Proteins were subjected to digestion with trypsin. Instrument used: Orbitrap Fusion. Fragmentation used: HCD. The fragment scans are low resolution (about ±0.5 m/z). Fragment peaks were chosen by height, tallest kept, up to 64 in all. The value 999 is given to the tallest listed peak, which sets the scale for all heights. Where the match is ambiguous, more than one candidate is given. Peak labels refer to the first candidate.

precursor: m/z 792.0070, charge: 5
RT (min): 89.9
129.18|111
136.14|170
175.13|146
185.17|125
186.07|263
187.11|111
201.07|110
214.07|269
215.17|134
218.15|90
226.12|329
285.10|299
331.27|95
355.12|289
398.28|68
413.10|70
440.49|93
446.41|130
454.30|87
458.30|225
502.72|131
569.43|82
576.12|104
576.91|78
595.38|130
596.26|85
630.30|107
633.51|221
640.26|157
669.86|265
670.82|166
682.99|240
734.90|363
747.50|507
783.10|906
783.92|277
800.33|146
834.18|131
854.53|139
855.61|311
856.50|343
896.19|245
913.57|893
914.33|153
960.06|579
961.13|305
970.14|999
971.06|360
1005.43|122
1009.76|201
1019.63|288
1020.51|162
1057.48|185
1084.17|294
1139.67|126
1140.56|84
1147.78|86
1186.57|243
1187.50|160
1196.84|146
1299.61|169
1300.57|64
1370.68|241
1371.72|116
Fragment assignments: y1 +R at 175.13; y4 +AVI at 458.30; y9^2 at 569.43; y12^2 +ETT at 734.90; y15^2 +DEL at 913.57; y16^2 +I at 970.14; y17^2 +V at 1019.63; y18^2 +E at 1084.17; y20^2 +PQ at 1196.84; b7^2 at 446.41; b8^2 +L at 502.72; b10^2 +M[Oxidation]N at 633.51; b11^2 +V at 682.99; b12^2 +E at 747.50; b13^2 +A at 783.10; b16^2 +PQE at 960.06; b17^2 +V at 1009.76; imm(Y) at 136.14
Match: LHK[Acetyl]AHYVLM[Oxidation]NVEAPQEVIDELETTFRFNDAVIR
Chance of being right: 90%
Close rivals: none found
Modifications: acetylation on K3 and oxidation on M9
Precursor error: +1.2 ppm
Explained intensity: 46%
Precursor neutral mass: 3954.999 Da